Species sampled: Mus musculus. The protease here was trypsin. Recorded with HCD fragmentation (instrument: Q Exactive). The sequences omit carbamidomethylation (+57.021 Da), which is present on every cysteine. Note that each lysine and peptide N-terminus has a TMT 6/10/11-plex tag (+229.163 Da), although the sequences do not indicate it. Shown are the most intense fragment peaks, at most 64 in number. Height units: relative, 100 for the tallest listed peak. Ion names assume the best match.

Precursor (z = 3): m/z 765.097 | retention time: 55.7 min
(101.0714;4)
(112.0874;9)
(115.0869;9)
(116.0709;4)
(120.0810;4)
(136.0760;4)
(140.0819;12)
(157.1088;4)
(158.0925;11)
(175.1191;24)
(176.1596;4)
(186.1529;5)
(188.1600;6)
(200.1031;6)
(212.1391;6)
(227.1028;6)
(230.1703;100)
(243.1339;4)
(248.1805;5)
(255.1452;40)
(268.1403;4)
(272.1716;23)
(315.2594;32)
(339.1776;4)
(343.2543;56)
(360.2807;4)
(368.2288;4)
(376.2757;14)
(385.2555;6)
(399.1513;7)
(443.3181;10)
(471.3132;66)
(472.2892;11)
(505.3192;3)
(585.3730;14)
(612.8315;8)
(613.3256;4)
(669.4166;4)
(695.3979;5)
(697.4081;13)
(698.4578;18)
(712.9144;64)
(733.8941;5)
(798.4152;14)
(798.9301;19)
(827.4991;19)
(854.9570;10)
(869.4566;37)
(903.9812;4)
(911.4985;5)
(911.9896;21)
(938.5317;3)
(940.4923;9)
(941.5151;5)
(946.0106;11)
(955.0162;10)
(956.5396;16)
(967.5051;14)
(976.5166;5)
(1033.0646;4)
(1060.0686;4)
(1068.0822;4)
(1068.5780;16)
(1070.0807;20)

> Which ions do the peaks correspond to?
101.0714 (imm(Q)); 112.0874 (imm(R-NH3)); 157.1088 (y1-H2O+); 158.0925 (y1-NH3+); 175.1191 (y1+); 200.1031 (internal AQ); 227.1028 (internal PE); 230.1703 (intact tag); 243.1339 (internal IE); 255.1452 (y2-NH3+); 272.1716 (y2+); 315.2594 (a1+); 343.2543 (b1+); 368.2288 (y3-NH3+); 385.2555 (y3+); 399.1513 (internal PEGD); 443.3181 (a2+); 471.3132 (b2+); 472.2892 (y4+); 585.3730 (y5+); 612.8315 (b9++); 669.4166 (a4+); 697.4081 (b4+); 698.4578 (y6+); 712.9144 (y12++); 733.8941 (b11++); 798.4152 (b12++); 827.4991 (y7+); 854.9570 (b13++); 869.4566 (b6+); 911.4985 (b14++); 911.9896 (y16++); 938.5317 (y8-H2O+); 940.4923 (b7+); 946.0106 (b15-H2O++); 955.0162 (b15++); 956.5396 (y8+); 967.5051 (y17-NH3++)

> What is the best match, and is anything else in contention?
IQPEGDAQRIEELLSLPR (almost certain, 99%)

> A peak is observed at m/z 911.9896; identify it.
The ion observed at m/z 911.9896 is y16++. It represents the last 16 residues (PEGDAQRIEELLSLPR), charge 2+.

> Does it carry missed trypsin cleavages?
1, C-terminal to R9.

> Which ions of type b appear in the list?
b1, b2, b4, b6, b7, b9, b11, b12, b13, b14 and b15.